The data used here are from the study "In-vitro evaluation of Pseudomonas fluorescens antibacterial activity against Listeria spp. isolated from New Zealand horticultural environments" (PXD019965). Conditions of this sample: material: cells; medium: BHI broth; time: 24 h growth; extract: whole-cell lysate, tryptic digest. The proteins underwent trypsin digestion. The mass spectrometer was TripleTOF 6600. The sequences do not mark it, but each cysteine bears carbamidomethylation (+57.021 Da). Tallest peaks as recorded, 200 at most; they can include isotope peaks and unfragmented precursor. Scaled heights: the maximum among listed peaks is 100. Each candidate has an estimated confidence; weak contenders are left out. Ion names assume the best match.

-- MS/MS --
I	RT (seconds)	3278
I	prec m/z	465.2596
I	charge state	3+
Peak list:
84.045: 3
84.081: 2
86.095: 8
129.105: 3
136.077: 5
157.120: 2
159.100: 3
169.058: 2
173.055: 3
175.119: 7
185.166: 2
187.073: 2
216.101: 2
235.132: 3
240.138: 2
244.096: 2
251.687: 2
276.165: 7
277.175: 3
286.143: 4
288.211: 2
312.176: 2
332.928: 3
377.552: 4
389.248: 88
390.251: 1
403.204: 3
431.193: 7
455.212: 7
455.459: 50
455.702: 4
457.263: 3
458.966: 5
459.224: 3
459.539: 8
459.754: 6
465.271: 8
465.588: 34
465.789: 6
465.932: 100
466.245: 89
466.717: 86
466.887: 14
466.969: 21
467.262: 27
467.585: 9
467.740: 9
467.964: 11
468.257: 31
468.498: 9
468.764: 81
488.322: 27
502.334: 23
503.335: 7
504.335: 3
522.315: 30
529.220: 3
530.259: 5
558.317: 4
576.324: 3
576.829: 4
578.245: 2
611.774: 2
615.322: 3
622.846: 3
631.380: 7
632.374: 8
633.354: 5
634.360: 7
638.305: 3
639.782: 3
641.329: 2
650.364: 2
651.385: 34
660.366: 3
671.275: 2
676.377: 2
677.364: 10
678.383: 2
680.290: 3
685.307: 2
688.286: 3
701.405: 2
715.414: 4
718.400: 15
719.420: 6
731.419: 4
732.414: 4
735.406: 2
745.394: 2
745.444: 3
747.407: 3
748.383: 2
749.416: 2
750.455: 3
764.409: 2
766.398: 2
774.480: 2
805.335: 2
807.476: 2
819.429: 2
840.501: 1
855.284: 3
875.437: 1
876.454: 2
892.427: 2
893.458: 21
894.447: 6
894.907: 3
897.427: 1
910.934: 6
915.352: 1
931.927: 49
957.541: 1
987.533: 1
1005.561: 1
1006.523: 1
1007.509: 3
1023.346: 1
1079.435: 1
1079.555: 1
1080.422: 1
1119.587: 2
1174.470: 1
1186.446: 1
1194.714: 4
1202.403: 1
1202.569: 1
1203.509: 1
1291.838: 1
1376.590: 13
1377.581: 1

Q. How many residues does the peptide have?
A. 12 residues long.

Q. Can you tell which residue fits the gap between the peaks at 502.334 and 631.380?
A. Gap: 129.046 | Match: glutamate (E) | Residue mass: 129.043

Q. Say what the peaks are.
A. 175.119 [y1], 276.165 [y2], 389.248 [y3], 502.334 [y4], 631.380 [y5], 718.400 [y6], 633.354 [y11++], 676.377 [b6], 892.427 [b8], 745.394 [b7-H2O], 987.533 [b9-H2O], 84.045 [Imm-E-H2O], 84.081 [Imm-K-NH3], 86.095 [Imm-L/I], 390.251 [y3 iso1], 503.335 [y4 iso1], 504.335 [y4 iso2]

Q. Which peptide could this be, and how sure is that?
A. KLMTTTSELITR
Reliability: almost certain, 98%

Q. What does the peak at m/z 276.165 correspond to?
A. The peak at m/z 276.165 is y2: the last 2 residues (TR), charge 1+.

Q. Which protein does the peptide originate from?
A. Outer membrane protein assembly factor BamA (bamA, A0A0N9WWP4), residues 298 to 309; it is shared, with other genes numbering 3.

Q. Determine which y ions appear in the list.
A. y1, y2, y3, y4, y5, y6 and y11.